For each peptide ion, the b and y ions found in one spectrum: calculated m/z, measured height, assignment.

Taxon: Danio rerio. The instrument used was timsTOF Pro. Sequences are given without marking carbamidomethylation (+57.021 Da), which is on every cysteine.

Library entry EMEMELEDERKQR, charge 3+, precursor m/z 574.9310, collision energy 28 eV
261.090	268 <b2>
294.190	166 <y4++>
303.178	42 <y2>
358.712	395 <y5++>
390.133	173 <b3>
416.225	106 <y6++>
431.272	169 <y3>
480.746	293 <y7++>
521.173	152 <b4>
537.289	833 <y8++>
587.374	187 <y4>
601.810	999 <y9++>
667.330	558 <y10++>
716.416	166 <y5>
731.851	357 <y11++>
797.372	162 <y12++>
831.443	230 <y6>

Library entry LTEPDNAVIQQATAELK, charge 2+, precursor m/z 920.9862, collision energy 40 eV
215.139	147 <b2>
260.197	602 <y2>
344.182	881 <b3>
389.239	676 <y3>
441.234	705 <b4>
460.277	441 <y4>
556.261	543 <b5>
561.324	925 <y5>
632.361	602 <y6>
670.304	999 <b6>
741.341	162 <b7>
760.420	543 <y7>
840.410	852 <b8>
888.479	573 <y8>
953.494	323 <b9>
1001.563	309 <y9>
1081.552	176 <b10>
1100.631	353 <y10>
1171.668	617 <y11>
1280.648	338 <b12>
1285.711	132 <y12>

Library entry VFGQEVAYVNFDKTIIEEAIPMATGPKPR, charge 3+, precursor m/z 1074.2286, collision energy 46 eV
247.144	100 <b2>
272.172	13 <y2>
304.166	26 <b3>
328.198	55 <y6++>
363.716	32 <y7++>
400.267	24 <y3>
429.237	60 <y8++>
432.224	122 <b4>
477.763	270 <y9++>
497.319	148 <y4>
534.305	62 <y10++>
554.341	128 <y5>
561.267	250 <b5>
569.824	51 <y11++>
634.345	80 <y12++>
655.389	71 <y6>
660.335	223 <b6>
698.866	80 <y13++>
726.426	91 <y7>
731.372	70 <b7>
749.372	33 <b13++>
755.408	79 <y14++>
799.896	51 <b14++>
811.950	11 <y15++>
856.438	49 <b15++>
857.466	57 <y8>
862.474	18 <y16++>
894.436	65 <b8>
912.980	55 <b16++>
926.522	27 <y17++>
954.519	999 <y9>
977.501	76 <b17++>
984.035	12 <y18++>
993.504	71 <b9>
1042.023	77 <b18++>
1057.569	10 <y19++>
1067.603	78 <y10>
1077.541	45 <b19++>
1107.547	38 <b10>
1114.591	56 <y20++>
1134.083	13 <b20++>
1138.640	24 <y11>
1164.125	76 <y21++>
1245.657	53 <y22++>
1254.615	13 <b11>
1267.683	32 <y12>
1281.175	71 <y23++>
1330.709	38 <y24++>
1395.231	48 <y25++>
1396.725	11 <y13>
1459.260	11 <y26++>
1487.771	46 <y27++>
1509.809	22 <y14>
1523.783	10 <b28++>

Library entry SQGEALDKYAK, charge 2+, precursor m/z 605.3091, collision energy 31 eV
216.098	999 <b2>
273.119	919 <b3>
381.213	596 <y3>
402.162	854 <b4>
473.199	628 <b5>
509.308	774 <y4>
586.283	177 <b6>
624.335	693 <y5>
701.310	467 <b7>
737.419	548 <y6>
808.456	709 <y7>
937.499	483 <y8>
992.468	403 <b9>
994.520	967 <y9>
1063.505	709 <b10>

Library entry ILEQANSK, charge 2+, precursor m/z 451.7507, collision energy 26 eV
227.175	357 <b2>
234.145	669 <y2>
348.188	357 <y3>
419.225	526 <y4>
547.283	116 <y5>
676.326	999 <y6>
789.410	428 <y7>

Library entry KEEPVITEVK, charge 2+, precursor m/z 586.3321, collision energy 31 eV
246.181	298 <y2>
258.145	184 <b2>
375.224	305 <y3>
387.187	510 <b3>
476.271	163 <y4>
484.240	496 <b4>
583.309	170 <b5>
589.356	276 <y5>
688.424	623 <y6>
696.393	276 <b6>
785.477	999 <y7>
797.440	305 <b7>
914.519	64 <y8>
926.483	276 <b8>
1025.551	312 <b9>
1043.562	283 <y9>

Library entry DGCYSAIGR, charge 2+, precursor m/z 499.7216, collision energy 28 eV
232.140	139 <y2>
333.086	190 <b3>
345.224	258 <y3>
416.262	296 <y4>
496.150	65 <b4>
503.294	999 <y5>
654.219	65 <b6>
666.357	564 <y6>
826.388	197 <y7>
883.409	119 <y8>